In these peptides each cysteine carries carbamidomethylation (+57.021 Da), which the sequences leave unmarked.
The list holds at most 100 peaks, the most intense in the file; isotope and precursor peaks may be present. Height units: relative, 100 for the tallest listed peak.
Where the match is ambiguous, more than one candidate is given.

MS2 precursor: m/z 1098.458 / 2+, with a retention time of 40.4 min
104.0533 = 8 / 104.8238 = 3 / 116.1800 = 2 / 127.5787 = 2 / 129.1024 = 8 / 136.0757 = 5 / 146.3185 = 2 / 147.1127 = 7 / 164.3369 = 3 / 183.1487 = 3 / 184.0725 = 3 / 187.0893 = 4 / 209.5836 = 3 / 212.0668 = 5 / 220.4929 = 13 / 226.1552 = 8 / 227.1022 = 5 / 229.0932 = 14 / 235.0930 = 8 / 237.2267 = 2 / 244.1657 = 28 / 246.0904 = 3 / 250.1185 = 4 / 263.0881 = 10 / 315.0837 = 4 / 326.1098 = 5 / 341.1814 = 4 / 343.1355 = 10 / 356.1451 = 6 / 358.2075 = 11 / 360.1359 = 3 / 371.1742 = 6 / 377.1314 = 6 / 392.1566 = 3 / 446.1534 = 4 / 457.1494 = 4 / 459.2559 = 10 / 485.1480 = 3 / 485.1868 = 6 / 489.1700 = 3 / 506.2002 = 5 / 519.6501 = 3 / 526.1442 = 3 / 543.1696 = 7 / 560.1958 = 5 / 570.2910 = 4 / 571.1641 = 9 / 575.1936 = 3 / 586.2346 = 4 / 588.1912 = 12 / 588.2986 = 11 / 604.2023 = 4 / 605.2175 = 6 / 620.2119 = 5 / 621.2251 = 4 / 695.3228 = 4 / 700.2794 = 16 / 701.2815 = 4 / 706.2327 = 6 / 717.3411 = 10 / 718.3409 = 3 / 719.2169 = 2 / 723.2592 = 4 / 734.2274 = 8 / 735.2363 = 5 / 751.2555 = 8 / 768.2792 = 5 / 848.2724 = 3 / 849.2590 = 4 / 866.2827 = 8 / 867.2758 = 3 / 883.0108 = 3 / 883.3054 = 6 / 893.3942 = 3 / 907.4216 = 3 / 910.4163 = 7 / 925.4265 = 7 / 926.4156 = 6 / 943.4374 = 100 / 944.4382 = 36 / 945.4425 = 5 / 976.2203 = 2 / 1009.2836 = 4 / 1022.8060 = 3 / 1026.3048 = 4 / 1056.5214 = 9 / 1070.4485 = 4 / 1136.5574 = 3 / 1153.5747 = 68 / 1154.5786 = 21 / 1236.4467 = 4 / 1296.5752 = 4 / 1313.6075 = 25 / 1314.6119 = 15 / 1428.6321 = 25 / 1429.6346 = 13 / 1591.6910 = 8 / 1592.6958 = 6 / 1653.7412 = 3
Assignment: MMNNNYDCPLPEEETNPK
Confidence in the match: 99%
Theoretical neutral mass: 2194.8969 Da | Backbone bonds with an ion: 14 of 17 | Measured neutral mass: 2194.901 Da | Order taken from the database: P11-E12
Fragment matches:
104.05: imm M
129.10: y1-H2O+
136.08: imm Y
147.11: y1+
226.16: y2-H2O+
227.10: PE internal
229.09: NN internal
235.09: a2+
244.17: y2+
246.09: MN internal
263.09: b2+
341.18: y3-NH3+
343.14: NNN internal
356.15: PEE internal
358.21: y3+
360.14: MNN internal
371.17: CPL internal
377.13: b3+
392.16: NNY internal
459.26: y4+
485.19: PEEE internal
506.20: NNNY internal
570.29: y5-H2O+
586.23: PEEET internal
588.19: b5-NH3+
588.30: y5+
605.22: b5+
695.32: PLPEEE internal
700.28: PEEETN internal
701.28: PEEETN internal M+1
717.34: y6+
718.34: y6+ M+1
751.26: b6-NH3+
768.28: b6+
866.28: b7-NH3+
883.31: b7+
925.43: y8-H2O+
926.42: y8-NH3+
943.44: y8+
944.44: y8+ M+1
945.44: y8+ M+2
1026.30: b8-NH3+
1056.52: y9+
1153.57: y10+
1154.58: y10+ M+1
1236.45: b10-NH3+
1296.58: y11-NH3+
1313.61: y11+
1314.61: y11+ M+1
1428.63: y12+
1429.63: y12+ M+1
1591.69: y13+
1592.70: y13+ M+1

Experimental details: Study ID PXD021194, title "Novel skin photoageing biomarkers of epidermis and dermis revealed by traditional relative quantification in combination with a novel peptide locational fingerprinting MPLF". Species of origin: Homo sapiens. Recorded for this sample: material: skin epidermis. Enzyme used for proteolysis: trypsin. Data were collected with HCD fragmentation on Q Exactive.